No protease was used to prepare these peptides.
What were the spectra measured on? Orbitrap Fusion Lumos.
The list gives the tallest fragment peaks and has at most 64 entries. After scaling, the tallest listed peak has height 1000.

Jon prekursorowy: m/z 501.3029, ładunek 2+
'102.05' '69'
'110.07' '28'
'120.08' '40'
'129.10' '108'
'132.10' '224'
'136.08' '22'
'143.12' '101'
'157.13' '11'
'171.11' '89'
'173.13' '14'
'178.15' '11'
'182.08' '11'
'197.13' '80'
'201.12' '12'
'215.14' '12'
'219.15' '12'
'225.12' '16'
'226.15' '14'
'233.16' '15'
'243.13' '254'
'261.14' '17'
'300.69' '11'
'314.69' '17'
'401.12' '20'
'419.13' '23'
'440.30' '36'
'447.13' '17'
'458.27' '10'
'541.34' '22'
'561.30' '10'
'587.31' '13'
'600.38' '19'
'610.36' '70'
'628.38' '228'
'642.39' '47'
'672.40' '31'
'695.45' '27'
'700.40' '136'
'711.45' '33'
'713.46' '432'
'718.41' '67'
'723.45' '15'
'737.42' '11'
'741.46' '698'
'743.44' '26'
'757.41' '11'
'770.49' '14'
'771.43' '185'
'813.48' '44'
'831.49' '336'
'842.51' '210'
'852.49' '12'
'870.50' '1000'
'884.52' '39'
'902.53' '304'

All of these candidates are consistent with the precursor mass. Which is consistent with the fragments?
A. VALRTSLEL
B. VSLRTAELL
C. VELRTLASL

A, sequence VALRTSLEL. Matching the b and y ions to the spectrum gives 12 for A, 6 for B and 3 for C.

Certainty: very strong, 99%
Ion assignments: 870.50: b8 | 741.46: b7 | 713.46: a7 | 831.49: y7 | 902.53: y8 | 243.13: y2-H2O | 628.38: b6 | 132.10: y1 | 842.51: a8 | 700.40: y6-H2O | 143.12: a2 | 171.11: b2 | 610.36: b6-H2O | 102.05: immonium E | 718.41: y6 | 813.48: y7-H2O | 884.52: y8-H2O | 440.30: b4 | 541.34: b5 | 600.38: a6 | 261.14: y2 | 314.69: b6^2 | 723.45: b7-H2O | 173.13: internal SL-CO | 852.49: b8-H2O | 201.12: internal SL | 458.27: internal LRTS